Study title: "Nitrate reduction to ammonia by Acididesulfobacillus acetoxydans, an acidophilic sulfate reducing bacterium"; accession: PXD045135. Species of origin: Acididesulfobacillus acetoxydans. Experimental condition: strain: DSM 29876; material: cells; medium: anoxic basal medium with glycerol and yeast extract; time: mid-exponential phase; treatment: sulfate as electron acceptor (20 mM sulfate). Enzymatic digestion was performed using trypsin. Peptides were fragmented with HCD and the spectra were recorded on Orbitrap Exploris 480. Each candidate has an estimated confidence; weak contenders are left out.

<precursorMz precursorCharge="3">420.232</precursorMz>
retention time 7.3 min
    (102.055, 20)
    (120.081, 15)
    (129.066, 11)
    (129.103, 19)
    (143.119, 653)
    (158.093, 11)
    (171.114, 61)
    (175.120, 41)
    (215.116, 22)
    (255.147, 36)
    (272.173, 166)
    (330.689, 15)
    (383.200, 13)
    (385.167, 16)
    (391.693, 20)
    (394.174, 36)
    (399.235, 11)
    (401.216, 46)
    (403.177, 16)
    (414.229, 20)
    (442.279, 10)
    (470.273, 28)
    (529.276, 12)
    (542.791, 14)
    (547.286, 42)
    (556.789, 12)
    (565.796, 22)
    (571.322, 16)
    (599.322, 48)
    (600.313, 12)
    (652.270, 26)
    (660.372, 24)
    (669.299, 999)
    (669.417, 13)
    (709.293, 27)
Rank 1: LREAELDREK (strong)
Formula: C52H91N17O19
Intensity explained: 11%
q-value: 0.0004
Source protein: Nuclease SbcCD subunit C (DEACI_0396, A0A8S0VVR2)
Location: 319-328
Species: Acididesulfobacillus acetoxydans
Order not fixed by the main ion series: L1-E3, D7-E9
Interpreted peaks:
    (102.055, 20) = imm E
    (120.081, 15) = ?
    (129.066, 11) = ?
    (129.103, 19) = y1-H2O
    (143.119, 653) = ?
    (158.093, 11) = ?
    (171.114, 61) = ?
    (175.120, 41) = ?
    (215.116, 22) = ?
    (255.147, 36) = ?
    (272.173, 166) = ?
    (330.689, 15) = y5++
    (383.200, 13) = ?
    (385.167, 16) = ?
    (391.693, 20) = ?
    (394.174, 36) = ?
    (399.235, 11) = b3
    (401.216, 46) = ?
    (403.177, 16) = ?
    (414.229, 20) = precursor-H2O+++
    (442.279, 10) = a4
    (470.273, 28) = b4
    (529.276, 12) = y4-H2O
    (542.791, 14) = ?
    (547.286, 42) = y4
    (556.789, 12) = b9++
    (565.796, 22) = ?
    (571.322, 16) = a5
    (599.322, 48) = b5
    (600.313, 12) = ?
    (652.270, 26) = ?
    (660.372, 24) = y5
    (669.299, 999) = ?
    (669.417, 13) = ?
    (709.293, 27) = ?